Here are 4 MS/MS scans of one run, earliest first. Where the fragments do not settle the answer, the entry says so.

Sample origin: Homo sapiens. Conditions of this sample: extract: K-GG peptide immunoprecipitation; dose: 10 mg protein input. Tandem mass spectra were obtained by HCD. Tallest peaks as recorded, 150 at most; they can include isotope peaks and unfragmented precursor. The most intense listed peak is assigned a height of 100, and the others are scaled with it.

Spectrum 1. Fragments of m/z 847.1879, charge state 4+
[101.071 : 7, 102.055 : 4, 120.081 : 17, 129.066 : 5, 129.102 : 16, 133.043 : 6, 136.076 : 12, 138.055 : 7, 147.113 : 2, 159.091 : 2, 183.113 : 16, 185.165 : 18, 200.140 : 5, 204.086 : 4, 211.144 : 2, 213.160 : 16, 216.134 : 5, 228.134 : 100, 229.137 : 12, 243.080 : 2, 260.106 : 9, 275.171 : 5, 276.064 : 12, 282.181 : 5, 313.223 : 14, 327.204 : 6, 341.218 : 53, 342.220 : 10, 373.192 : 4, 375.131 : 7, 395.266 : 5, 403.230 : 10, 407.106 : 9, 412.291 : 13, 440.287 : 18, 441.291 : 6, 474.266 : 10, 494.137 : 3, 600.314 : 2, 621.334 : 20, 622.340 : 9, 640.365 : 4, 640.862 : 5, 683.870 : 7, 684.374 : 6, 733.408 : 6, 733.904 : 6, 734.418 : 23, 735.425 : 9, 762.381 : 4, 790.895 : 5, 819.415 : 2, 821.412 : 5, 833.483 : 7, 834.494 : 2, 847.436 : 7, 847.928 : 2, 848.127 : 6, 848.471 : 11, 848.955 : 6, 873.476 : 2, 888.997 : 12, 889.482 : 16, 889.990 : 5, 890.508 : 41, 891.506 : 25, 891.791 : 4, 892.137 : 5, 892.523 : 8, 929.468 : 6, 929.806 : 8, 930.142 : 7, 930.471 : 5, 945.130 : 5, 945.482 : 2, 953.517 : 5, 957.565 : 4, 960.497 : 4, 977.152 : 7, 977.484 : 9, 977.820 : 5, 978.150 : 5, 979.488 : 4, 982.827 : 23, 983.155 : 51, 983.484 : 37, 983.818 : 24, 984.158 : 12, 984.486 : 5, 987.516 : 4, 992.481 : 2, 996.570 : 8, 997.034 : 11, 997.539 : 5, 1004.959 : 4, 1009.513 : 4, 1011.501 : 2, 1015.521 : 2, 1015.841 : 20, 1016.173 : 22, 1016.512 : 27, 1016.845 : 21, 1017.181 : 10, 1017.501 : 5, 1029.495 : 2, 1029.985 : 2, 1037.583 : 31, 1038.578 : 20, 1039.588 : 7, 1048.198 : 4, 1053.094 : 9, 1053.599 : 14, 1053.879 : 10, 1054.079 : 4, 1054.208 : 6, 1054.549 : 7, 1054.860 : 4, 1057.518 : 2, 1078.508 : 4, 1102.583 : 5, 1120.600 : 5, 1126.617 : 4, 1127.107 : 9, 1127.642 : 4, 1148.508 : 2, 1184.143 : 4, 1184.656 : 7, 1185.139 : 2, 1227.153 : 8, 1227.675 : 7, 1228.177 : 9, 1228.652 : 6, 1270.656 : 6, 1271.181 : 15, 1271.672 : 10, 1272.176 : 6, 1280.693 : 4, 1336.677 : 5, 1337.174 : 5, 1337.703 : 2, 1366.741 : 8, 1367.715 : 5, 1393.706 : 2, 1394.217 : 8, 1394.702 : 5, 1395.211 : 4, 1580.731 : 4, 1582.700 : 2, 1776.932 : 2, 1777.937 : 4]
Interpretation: GAVLVC[Carbamidomethyl]DMSSNFLSKPVDVSKFGVIFAGAQKN
Reliability: good, 90%
Formula: C151H241N39O45S2; Precursor error: +0.4 ppm; Species: Homo sapiens
Fragment assignments:
101.071,a2
120.081,F immonium
129.066,b2
133.043,C(cam) immonium
200.140,a3
228.134,b3
229.137,b3 iso1
313.223,a4
341.218,b4
342.220,b4 iso1
373.192,int(LVC[Carbamidomethyl])
375.131,int(VC[Carbamidomethyl]D)
407.106,int(C[Carbamidomethyl]DM)
412.291,a5
440.287,b5
441.291,b5 iso1
474.266,y9^2+
494.137,int(C[Carbamidomethyl]DMS)
600.314,b6
640.365,y12^2+
640.862,y12^2+ iso1
683.870,y13^2+
684.374,y13^2+ iso1
733.408,y14^2+
733.904,y14^2+ iso1
888.997,y17^2+
929.468,y26^3+
929.806,y26^3+ iso1
930.142,y26^3+ iso2
930.471,y26^3+ iso3
982.827,y27^3+
983.155,y27^3+ iso1
983.484,y27^3+ iso2
983.818,y27^3+ iso3
987.516,y10-NH3
1015.841,y28^3+
1016.173,y28^3+ iso1
1016.512,y28^3+ iso2
1016.845,y28^3+ iso3
1053.094,y20^2+
1053.599,y20^2+ iso1
1126.617,y21^2+
1227.153,y23^2+
1270.656,y24^2+
1366.741,y13
1393.706,y26^2+
1776.932,y17
1777.937,y17 iso1

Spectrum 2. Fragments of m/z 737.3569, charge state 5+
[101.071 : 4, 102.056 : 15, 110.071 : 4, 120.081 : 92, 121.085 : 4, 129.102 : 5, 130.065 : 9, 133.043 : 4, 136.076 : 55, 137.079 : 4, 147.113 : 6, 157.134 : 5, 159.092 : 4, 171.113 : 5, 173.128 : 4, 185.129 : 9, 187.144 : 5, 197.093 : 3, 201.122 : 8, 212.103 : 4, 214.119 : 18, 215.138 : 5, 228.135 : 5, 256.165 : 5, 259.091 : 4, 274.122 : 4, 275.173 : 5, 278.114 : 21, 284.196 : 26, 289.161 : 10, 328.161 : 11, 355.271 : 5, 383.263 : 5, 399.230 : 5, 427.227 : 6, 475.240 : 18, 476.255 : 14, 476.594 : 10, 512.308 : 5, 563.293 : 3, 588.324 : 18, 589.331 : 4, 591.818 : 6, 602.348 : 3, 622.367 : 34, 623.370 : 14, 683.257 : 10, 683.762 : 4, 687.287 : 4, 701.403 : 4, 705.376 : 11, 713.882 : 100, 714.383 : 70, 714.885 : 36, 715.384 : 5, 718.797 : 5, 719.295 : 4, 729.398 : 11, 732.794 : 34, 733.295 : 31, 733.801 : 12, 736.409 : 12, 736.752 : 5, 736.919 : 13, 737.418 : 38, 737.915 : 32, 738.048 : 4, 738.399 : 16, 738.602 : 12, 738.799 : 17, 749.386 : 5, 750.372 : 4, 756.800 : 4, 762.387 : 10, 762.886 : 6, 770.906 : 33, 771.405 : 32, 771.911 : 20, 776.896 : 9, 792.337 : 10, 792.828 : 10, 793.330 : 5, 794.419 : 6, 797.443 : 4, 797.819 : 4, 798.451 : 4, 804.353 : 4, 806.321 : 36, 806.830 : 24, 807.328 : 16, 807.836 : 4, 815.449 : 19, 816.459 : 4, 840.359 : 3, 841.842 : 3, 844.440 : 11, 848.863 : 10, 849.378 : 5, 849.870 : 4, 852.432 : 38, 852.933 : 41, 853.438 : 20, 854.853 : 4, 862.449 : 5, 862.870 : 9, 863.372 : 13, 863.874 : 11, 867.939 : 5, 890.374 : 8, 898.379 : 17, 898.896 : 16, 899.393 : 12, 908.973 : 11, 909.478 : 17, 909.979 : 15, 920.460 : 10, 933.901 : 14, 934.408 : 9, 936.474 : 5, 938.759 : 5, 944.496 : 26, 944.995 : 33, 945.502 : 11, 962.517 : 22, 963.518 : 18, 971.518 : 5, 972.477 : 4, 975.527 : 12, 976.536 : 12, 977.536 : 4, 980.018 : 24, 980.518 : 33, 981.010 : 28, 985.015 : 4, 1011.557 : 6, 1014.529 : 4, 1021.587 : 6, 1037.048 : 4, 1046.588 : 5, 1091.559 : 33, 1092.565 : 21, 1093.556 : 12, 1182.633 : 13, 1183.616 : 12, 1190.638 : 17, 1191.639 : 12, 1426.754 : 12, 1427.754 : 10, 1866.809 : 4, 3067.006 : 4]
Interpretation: VNNVFDHFSDC[Carbamidomethyl]EFLAALYNPFGN[Deamidated]FKPHLQKL
Reliability: tentative, 55%
Lower-ranked matches: VNNVFDHFSDC[Carbamidomethyl]EFLAALYNPFGNFKPHLQ[Deamidated]KL (speculative, 35%)
The fragments leave the site open.
Species: Homo sapiens
Fragment assignments (first sequence):
101.071,Q immonium
102.056,E immonium
110.071,H immonium
120.081,F immonium
121.085,F immonium iso1
133.043,C(cam) immonium
136.076,Y immonium
137.079,Y immonium iso1
197.093,b2-NH3
212.103,int(NP)
214.119,b2
256.165,int(LAA)
328.161,b3
399.230,a4
427.227,b4
476.255,y12^3+
476.594,y12^3+ iso1
591.818,y10^2+
705.376,y12-NH3^2+
713.882,y12^2+
714.383,y12^2+ iso1
714.885,y12^2+ iso2
715.384,y12^2+ iso3
732.794,b12^2+
733.295,b12^2+ iso1
733.801,b12^2+ iso2
762.387,y13-NH3^2+
762.886,y13-NH3^2+ iso1
770.906,y13^2+
771.405,y13^2+ iso1
771.911,y13^2+ iso2
797.819,b13-NH3^2+
806.321,b13^2+
852.432,y14^2+
852.933,y14^2+ iso1
853.438,y14^2+ iso2
862.870,b14^2+
863.372,b14^2+ iso1
863.874,b14^2+ iso2
898.379,b15^2+
908.973,y15^2+
909.478,y15^2+ iso1
909.979,y15^2+ iso2
933.901,b16^2+
934.408,b16^2+ iso1
944.496,y16^2+
944.995,y16^2+ iso1
945.502,y16^2+ iso2
971.518,y17-NH3^2+
980.018,y17^2+
980.518,y17^2+ iso1
1182.633,y10
1426.754,y12
1427.754,y12 iso1
1866.809,b16

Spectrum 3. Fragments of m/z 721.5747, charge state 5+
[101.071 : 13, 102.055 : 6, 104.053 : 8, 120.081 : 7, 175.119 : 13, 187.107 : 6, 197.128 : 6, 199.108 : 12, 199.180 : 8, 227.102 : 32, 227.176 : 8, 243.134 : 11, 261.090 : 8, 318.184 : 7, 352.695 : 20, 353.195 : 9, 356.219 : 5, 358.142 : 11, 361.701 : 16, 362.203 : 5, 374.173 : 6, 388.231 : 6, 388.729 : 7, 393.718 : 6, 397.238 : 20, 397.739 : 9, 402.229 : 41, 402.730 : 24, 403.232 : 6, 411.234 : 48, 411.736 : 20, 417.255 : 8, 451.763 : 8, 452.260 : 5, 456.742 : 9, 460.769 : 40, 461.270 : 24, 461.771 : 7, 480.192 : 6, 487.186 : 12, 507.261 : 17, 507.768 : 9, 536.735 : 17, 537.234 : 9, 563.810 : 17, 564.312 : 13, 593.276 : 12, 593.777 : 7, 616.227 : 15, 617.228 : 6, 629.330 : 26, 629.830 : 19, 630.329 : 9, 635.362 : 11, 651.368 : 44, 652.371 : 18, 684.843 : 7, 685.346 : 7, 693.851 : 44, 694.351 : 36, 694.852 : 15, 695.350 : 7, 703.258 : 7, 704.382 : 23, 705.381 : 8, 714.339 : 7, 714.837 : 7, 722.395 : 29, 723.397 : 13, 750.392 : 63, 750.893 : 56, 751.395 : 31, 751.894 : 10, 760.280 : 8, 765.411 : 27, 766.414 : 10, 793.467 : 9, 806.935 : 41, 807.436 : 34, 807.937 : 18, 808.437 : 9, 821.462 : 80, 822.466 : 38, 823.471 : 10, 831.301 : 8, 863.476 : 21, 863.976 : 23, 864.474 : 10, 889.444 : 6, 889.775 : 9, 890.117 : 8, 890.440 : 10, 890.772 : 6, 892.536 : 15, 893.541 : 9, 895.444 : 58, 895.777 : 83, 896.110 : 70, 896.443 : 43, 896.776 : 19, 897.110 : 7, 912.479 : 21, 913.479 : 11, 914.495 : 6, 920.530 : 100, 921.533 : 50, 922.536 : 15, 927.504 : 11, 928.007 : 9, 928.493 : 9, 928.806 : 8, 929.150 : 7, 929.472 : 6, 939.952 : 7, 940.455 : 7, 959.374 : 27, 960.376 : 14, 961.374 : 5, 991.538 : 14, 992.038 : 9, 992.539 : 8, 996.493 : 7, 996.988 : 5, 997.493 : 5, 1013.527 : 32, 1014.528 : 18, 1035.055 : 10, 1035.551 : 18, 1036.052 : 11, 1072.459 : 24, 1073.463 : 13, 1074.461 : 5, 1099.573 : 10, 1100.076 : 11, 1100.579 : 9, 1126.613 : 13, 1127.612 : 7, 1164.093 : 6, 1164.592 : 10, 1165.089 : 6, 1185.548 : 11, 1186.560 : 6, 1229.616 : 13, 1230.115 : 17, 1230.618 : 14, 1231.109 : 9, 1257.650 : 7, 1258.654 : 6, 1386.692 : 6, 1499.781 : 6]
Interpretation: GPRPVQSVVPEMEESGAQLLLEMLTFN[Deamidated]PHKRI
Reliability: good, 90%
Formula: C159H259N43O48S2; Precursor error: -6.0 ppm; Species: Homo sapiens
Fragment assignments:
101.071,Q immonium
102.055,E immonium
104.053,M immonium
120.081,F immonium
187.107,int(SV)
197.128,int(PV)
199.108,int(PE-CO)
227.102,int(PE)
243.134,int(LE)
261.090,int(EM)
318.184,b6^2+
352.695,b7-H2O^2+
353.195,b7-H2O^2+ iso1
358.142,int(PEM)
361.701,b7^2+
362.203,int(LTF)
374.173,int(LEM)
402.229,b8-H2O^2+
402.730,b8-H2O^2+ iso1
403.232,b8-H2O^2+ iso2
411.234,b8^2+
411.736,b8^2+ iso1
451.763,b9-H2O^2+
460.769,b9^2+
461.270,b9^2+ iso1
461.771,b9^2+ iso2
563.810,y9^2+
564.312,y9^2+ iso1
616.227,int(PEMEE)
617.228,int(PEMEE) iso1
629.330,y10^2+
629.830,y10^2+ iso1
630.329,y10^2+ iso2
635.362,b6
684.843,y11-H2O^2+
685.346,y11-H2O^2+ iso1
693.851,y11^2+
694.351,y11^2+ iso1
694.852,y11^2+ iso2
695.350,y11^2+ iso3
703.258,int(PEMEES)
704.382,b7-H2O
705.381,b7-H2O iso1
750.392,y12^2+
750.893,y12^2+ iso1
751.395,y12^2+ iso2
751.894,y12^2+ iso3
806.935,y13^2+
807.436,y13^2+ iso1
807.937,y13^2+ iso2
808.437,y13^2+ iso3
821.462,b8
822.466,b8 iso1
823.471,b8 iso2
863.476,y14^2+
863.976,y14^2+ iso1
864.474,y14^2+ iso2
895.444,y23^3+
895.777,y23^3+ iso1
896.110,y23^3+ iso2
896.443,y23^3+ iso3
912.479,y7
913.479,y7 iso1
920.530,b9
921.533,b9 iso1
922.536,b9 iso2
927.504,y15^2+
928.007,y15^2+ iso1
928.493,y24^3+
939.952,b18^2+
940.455,b18^2+ iso1
991.538,y17^2+
992.038,y17^2+ iso1
992.539,y17^2+ iso2
996.493,b19^2+
996.988,b19^2+ iso1
997.493,b19^2+ iso2
1013.527,y8
1014.528,y8 iso1
1035.055,y18^2+
1035.551,y18^2+ iso1
1036.052,y18^2+ iso2
1099.573,y19^2+
1100.076,y19^2+ iso1
1100.579,y19^2+ iso2
1126.613,y9
1127.612,y9 iso1
1164.093,y20^2+
1164.592,y20^2+ iso1
1165.089,y20^2+ iso2
1229.616,y21^2+
1230.115,y21^2+ iso1
1230.618,y21^2+ iso2
1231.109,y21^2+ iso3
1257.650,y10
1258.654,y10 iso1
1386.692,y11
1499.781,y12

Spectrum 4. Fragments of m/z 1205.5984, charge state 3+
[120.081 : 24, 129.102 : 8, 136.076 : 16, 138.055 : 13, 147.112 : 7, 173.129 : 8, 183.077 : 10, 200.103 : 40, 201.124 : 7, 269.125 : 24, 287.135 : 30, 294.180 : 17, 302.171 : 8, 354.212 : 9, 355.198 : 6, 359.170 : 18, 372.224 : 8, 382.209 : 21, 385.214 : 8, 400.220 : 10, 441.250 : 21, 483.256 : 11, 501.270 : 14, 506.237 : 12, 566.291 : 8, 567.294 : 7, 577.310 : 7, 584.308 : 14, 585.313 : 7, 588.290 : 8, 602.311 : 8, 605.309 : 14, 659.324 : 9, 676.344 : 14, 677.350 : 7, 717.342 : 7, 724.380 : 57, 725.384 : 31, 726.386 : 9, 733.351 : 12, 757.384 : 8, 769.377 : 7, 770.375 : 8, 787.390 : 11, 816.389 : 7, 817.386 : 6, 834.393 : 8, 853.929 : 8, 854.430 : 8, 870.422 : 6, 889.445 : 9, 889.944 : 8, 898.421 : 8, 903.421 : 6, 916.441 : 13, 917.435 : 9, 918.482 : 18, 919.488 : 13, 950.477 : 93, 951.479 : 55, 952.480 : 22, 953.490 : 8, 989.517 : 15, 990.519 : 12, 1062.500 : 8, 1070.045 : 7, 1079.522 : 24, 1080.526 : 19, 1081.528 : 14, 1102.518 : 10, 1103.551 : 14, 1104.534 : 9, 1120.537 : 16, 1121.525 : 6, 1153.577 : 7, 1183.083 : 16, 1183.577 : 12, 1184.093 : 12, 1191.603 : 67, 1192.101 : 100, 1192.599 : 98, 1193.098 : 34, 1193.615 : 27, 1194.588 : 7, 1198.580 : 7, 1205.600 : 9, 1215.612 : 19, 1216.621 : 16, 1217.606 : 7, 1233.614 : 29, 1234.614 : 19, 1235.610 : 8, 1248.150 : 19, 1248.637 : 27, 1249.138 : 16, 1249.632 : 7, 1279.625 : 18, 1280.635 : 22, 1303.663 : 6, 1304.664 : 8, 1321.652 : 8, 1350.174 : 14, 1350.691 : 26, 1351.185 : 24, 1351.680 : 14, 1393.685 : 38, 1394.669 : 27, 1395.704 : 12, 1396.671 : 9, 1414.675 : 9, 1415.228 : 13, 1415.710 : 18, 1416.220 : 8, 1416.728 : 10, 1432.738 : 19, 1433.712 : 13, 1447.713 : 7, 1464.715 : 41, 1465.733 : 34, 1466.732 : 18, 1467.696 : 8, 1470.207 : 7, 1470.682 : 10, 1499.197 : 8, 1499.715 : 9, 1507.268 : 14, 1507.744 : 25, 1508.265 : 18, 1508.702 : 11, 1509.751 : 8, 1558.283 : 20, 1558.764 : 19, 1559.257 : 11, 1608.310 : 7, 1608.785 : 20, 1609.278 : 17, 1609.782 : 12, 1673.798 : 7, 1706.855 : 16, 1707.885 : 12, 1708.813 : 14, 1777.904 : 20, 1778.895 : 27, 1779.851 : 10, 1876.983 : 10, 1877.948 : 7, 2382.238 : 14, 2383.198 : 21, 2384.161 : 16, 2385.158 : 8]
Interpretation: AQSLTTGQEGFIPFNFVAKANSLEPEPWFFKN
Reliability: firm, 99%
Formula: C170H244N40O48; Precursor error: -4.1 ppm; Species: Homo sapiens
Fragment assignments:
120.081,F immonium
183.077,b2-NH3
200.103,b2
269.125,b3-H2O
287.135,b3
302.171,int(SLT)
359.170,int(PFN)
372.224,a4
382.209,b4-H2O
400.220,b4
483.256,b5-H2O
501.270,b5
506.237,int(PFNF)
584.308,b6-H2O
585.313,b6-H2O iso1
588.290,y9-H2O^2+
602.311,b6
605.309,int(PFNFV)
659.324,b7
676.344,int(PFNFVA)
677.350,int(PFNFVA) iso1
769.377,b8-H2O
770.375,b8-NH3
787.390,b8
853.929,y14^2+
854.430,y14^2+ iso1
889.445,y15^2+
889.944,y15^2+ iso1
898.421,b9-H2O
916.441,b9
1102.518,b11-H2O
1120.537,b11
1183.083,y20-NH3^2+
1183.577,y20-NH3^2+ iso1
1191.603,y20^2+
1192.101,y20^2+ iso1
1192.599,y20^2+ iso2
1193.098,y20^2+ iso3
1205.600,parent^3+
1215.612,b12-H2O
1216.621,b12-H2O iso1
1233.614,b12
1234.614,b12 iso1
1235.610,b12 iso2
1248.150,y21^2+
1321.652,y22^2+
1350.174,y23^2+
1393.685,y11
1470.207,y25-NH3^2+
1507.268,y26^2+
1507.744,y12
1608.310,y28^2+
1706.855,y14
1777.904,y15
1778.895,y15 iso1
1876.983,y16
2382.238,y20